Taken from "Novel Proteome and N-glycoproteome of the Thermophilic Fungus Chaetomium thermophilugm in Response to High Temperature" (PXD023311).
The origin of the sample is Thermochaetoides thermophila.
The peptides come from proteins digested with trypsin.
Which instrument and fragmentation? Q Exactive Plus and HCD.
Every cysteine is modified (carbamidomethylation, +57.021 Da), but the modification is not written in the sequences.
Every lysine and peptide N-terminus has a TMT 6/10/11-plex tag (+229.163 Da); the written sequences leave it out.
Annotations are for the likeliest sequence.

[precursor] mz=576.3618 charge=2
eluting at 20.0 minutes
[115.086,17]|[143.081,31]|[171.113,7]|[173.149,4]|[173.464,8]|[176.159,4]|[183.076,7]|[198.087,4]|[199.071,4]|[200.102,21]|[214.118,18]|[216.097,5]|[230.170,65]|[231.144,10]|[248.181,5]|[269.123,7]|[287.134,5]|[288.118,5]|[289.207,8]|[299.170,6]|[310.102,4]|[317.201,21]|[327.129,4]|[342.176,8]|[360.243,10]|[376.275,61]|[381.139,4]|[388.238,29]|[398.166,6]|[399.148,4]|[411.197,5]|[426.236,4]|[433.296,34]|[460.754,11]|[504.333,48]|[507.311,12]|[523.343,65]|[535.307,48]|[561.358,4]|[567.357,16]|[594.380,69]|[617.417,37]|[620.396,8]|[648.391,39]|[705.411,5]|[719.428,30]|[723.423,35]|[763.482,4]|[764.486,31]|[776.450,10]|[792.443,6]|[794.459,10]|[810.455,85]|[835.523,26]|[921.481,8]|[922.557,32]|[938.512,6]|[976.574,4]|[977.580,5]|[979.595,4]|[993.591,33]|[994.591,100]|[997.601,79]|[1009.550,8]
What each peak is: tag ion (230.170); y1 (376.275); y3 (504.333); b3 (535.307); b4 (648.391); y4 (617.417); y2 (433.296); y5 (764.486); b5 (719.428); b2 (388.238); y6 (835.523); b1 (317.201); p-18^2+ (567.357); a3 (507.311); a2 (360.243); b6 (776.450); a1 (289.207); a4 (620.396)
Proposed peptide: SAFLAGK
Probability: 0.99
Other possibilities: none
Molecular formula: C48[13C]8H92N10[15N]2O13 | Calculated mass: 1150.7116 Da | Error: -2.2 ppm | From protein: Defective in cullin neddylation protein (CTHT_0072200, G0SFU8) | Taxon: Chaetomium thermophilum | Precursor neutral mass: 1150.709 Da